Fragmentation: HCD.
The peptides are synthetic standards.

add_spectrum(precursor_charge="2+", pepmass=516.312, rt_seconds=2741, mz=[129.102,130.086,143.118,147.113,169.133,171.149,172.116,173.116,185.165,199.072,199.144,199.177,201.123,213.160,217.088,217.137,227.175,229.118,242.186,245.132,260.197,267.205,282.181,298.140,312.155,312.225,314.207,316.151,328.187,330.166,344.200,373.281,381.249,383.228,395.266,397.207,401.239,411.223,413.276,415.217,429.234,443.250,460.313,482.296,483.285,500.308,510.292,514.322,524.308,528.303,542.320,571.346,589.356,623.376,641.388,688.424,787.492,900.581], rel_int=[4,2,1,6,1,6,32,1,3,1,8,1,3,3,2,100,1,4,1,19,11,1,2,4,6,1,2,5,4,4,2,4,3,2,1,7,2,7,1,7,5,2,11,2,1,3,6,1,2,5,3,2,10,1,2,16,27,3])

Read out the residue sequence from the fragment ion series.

Neutral precursor mass: 1030.609 Da, from m/z 516.312 at charge 2+.

From a start of water plus a proton (19.018), the y ions read from the C-terminal end:
y1 147.113: +128.095 = K
y2 260.197: +113.084 = L/I
y3 373.281: +113.084 = L/I
y4 460.313: +87.032 = S
y5 589.356: +129.043 = E
y6 688.424: +99.068 = V
y7 787.492: +99.068 = V
y8 900.581: +113.089 = L/I
Going from the last y ion to the whole peptide (MH+): 131.04 = M

Start at 1.007 (a proton) and follow the b series from the N-terminus:
b2 245.132: +244.125 = a gap consistent with F + P, or L/I + M
b3 344.200: +99.068 = V

Match: MIVVESLLK, calculated mass 1030.610 Da. Caveat: nothing in these steps tells L from I.

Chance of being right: 0.99
Fragment ions:
| m/z | ion |
|---|---|
| 129.10 | y1-H2O+ |
| 130.09 | y1-NH3+ |
| 147.11 | y1+ |
| 171.15 | internal VV-CO |
| 185.17 | internal IV-CO |
| 199.14 | internal VV |
| 201.12 | internal SL |
| 213.16 | internal IV |
| 217.14 | a2+ |
| 227.18 | internal LL |
| 229.12 | internal VE |
| 242.19 | y2-H2O+ |
| 245.13 | b2+ |
| 260.20 | y2+ |
| 298.14 | internal VES-H2O |
| 312.16 | internal ESL-H2O |
| 314.21 | internal SLL |
| 316.15 | internal VES |
| 328.19 | internal VVE |
| 330.17 | internal ESL |
| 344.20 | b3+ |
| 373.28 | y3+ |
| 415.22 | internal VVES |
| 429.23 | internal VESL |
| 443.25 | internal ESLL |
| 460.31 | y4+ |
| 571.35 | y5-H2O+ |
| 589.36 | y5+ |
| 688.42 | y6+ |
| 787.49 | y7+ |
| 900.58 | y8+ |